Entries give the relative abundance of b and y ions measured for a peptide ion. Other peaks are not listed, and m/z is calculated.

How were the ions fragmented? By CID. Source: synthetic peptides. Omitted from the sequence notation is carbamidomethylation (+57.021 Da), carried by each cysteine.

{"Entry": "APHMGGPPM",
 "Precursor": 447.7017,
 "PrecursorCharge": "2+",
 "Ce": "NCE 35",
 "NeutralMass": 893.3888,
 "peaks": [[373.176, 100, "b8++"], [648.292, 59, "b7+"], [247.111, 56, "y2+"], [344.164, 39, "y3+"], [324.650, 31, "b7++"], [589.247, 22, "y6+"], [551.240, 21, "b6+"], [437.197, 17, "b4+"], [412.183, 14, "y8++"], [401.185, 11, "y4+"], [306.156, 8, "b3+"], [150.058, 7, "y1+"], [726.306, 7, "y7+"], [494.218, 6, "b5+"], [458.207, 5, "y5+"], [745.345, 4, "b8+"], [169.097, 3, "b2+"], [276.123, 3, "b6++"], [363.657, 3, "y7++"], [219.102, 2, "b4++"]]}

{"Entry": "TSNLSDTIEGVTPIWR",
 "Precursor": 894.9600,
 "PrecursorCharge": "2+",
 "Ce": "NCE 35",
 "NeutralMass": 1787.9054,
 "peaks": [[672.383, 100, "y5+"], [571.335, 73, "y4+"], [957.515, 44, "y8+"], [1117.537, 43, "b11+"], [828.473, 38, "y7+"], [1218.585, 27, "b12+"], [832.405, 13, "b8+"], [1373.706, 12, "y12+"], [961.447, 11, "b9+"], [1070.599, 9, "y9+"], [1171.647, 9, "y10+"], [1286.674, 9, "y11+"], [361.198, 7, "y2+"], [771.451, 7, "y6+"], [800.920, 6, "y14++"], [618.273, 5, "b6+"], [719.321, 5, "b7+"], [743.899, 4, "y13++"], [1018.469, 4, "b10+"], [1428.722, 4, "b14+"], [416.214, 3, "b4+"], [503.246, 3, "b5+"], [1614.801, 3, "b15+"], [643.841, 2, "y11++"], [844.436, 2, "y15++"], [303.130, 1, "b3+"], [474.282, 1, "y3+"]]}

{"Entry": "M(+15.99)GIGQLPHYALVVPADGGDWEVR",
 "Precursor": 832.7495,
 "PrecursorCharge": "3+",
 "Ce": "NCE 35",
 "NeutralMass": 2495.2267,
 "peaks": [[1101.496, 100, "y10+"], [648.842, 74, "b12++"], [698.376, 60, "b13++"], [551.252, 51, "y10++"], [1395.745, 20, "b13+"], [599.308, 17, "b11++"], [600.786, 12, "y11++"], [933.406, 9, "y8+"], [1200.564, 9, "y11+"], [650.320, 8, "y12++"], [818.379, 8, "y7+"], [1090.050, 8, "y20++"], [1296.677, 7, "b12+"], [746.903, 5, "b14++"], [542.766, 4, "b10++"], [1004.443, 4, "y9+"], [1112.031, 4, "b21++"], [1161.565, 4, "b22++"], [589.309, 3, "y4+"], [761.358, 3, "y6+"], [782.421, 3, "b15++"], [823.912, 3, "y15++"], [868.445, 3, "b17++"], [318.148, 2, "b3+"], [896.956, 2, "b18++"], [940.968, 2, "y17++"], [997.510, 2, "y18++"], [1084.524, 2, "b10+"], [1197.609, 2, "b11+"], [1299.633, 2, "y12+"], [274.187, 1, "y2+"], [616.312, 1, "b6+"], [1047.509, 1, "b20++"]]}

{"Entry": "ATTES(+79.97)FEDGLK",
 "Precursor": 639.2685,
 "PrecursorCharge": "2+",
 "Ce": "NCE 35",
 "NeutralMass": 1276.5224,
 "peaks": [[553.226, 100, "y9++"], [603.750, 57, "y10++"], [875.355, 45, "y7+"], [432.245, 24, "y4+"], [1105.445, 20, "y9+"], [961.319, 16, "b8+"], [317.218, 15, "y3+"], [561.288, 14, "y5+"], [708.356, 13, "y6+"], [260.197, 11, "y2+"], [846.292, 11, "b7+"], [1131.424, 10, "b10+"], [1004.397, 9, "y8+"], [403.182, 8, "b4+"], [570.181, 6, "b5+"], [281.148, 5, "y5++"], [438.181, 5, "y7++"], [274.140, 3, "b3+"], [502.702, 3, "y8++"], [717.249, 3, "b6+"], [354.682, 1, "y6++"]]}

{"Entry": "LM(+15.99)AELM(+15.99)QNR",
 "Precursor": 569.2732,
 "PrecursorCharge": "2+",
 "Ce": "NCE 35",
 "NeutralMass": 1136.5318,
 "peaks": [[877.420, 100, "y7+"], [677.340, 25, "y5+"], [806.383, 23, "y6+"], [512.731, 21, "y8++"], [261.127, 15, "b2+"], [461.206, 11, "b4+"], [417.220, 10, "y3+"], [332.164, 8, "b3+"], [564.256, 8, "y4+"], [289.162, 4, "y2+"], [721.326, 4, "b6+"], [849.384, 4, "b7+"], [963.427, 4, "b8+"], [439.213, 3, "y7++"], [175.119, 1, "y1+"]]}

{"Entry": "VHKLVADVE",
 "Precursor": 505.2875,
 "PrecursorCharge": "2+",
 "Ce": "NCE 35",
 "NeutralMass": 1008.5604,
 "peaks": [[431.761, 100, "b8++"], [773.440, 44, "y7+"], [455.753, 39, "y8++"], [763.446, 37, "b7+"], [433.193, 27, "y4+"], [577.382, 23, "b5+"], [237.135, 19, "b2+"], [648.419, 18, "b6+"], [478.314, 17, "b4+"], [382.227, 15, "b7++"], [862.515, 15, "b8+"], [247.129, 14, "y2+"], [645.345, 5, "y6+"], [289.195, 4, "b5++"], [362.156, 3, "y3+"], [365.230, 3, "b3+"], [910.499, 3, "y8+"], [387.224, 2, "y7++"], [532.261, 2, "y5+"], [148.060, 1, "y1+"]]}